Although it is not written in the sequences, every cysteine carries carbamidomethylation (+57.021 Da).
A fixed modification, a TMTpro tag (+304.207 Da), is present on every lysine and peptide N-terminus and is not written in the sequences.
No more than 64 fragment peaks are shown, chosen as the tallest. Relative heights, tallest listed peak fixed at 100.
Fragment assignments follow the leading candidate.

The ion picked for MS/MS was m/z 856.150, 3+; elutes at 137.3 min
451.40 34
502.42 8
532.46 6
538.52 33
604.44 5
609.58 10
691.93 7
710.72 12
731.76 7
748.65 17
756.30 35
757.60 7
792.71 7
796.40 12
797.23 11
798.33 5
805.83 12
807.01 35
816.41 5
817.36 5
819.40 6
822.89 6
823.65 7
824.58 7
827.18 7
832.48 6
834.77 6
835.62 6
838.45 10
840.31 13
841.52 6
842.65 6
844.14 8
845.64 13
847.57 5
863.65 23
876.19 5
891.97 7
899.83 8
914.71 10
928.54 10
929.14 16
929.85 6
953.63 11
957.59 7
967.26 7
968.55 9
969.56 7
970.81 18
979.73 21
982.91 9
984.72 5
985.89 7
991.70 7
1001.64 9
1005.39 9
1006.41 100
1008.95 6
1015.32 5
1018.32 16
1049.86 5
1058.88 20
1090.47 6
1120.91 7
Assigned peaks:
| m/z | ion |
|---|---|
| 451.40 | y1 |
| 538.52 | y2 |
| 609.58 | y3 |
| 710.72 | y4 |
| 604.44 | b3 |
| 757.60 | b12(2+) |
| 807.01 | b13(2+) |
| 863.65 | b14(2+) |
| 929.14 | b15(2+) |
| 979.73 | b16(2+) |
| 1015.32 | b17(2+) |
| 1058.88 | b18(2+) |
| 823.65 | y5-H2O |
| 824.58 | y5-NH3 |
| 748.65 | b12-H2O(2+) |
| 970.81 | b16-H2O(2+) |
| 1006.41 | b17-H2O(2+) |
Proposed peptide: VEAPPSEVADTLVIMTASK
Est. probability: 90%
Alternatives: none
Modifications: only the fixed ones
Formula: C101[13C]14H194N22[15N]4O36S
Monoisotopic mass: 2565.4221 Da
Intensity explained: 49%
Source protein: Isoform 4 of Microtubule-associated protein 4 (MAP4, P27816-4)
Position in protein: 308-326

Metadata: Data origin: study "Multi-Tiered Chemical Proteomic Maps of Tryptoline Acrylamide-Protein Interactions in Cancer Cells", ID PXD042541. Species of origin: Homo sapiens. Sample details: strain: Ramos; material: cells. The protease here was trypsin. Fragmentation was done with CID. Fragments were measured at unit resolution, so match them within 0.5 m/z.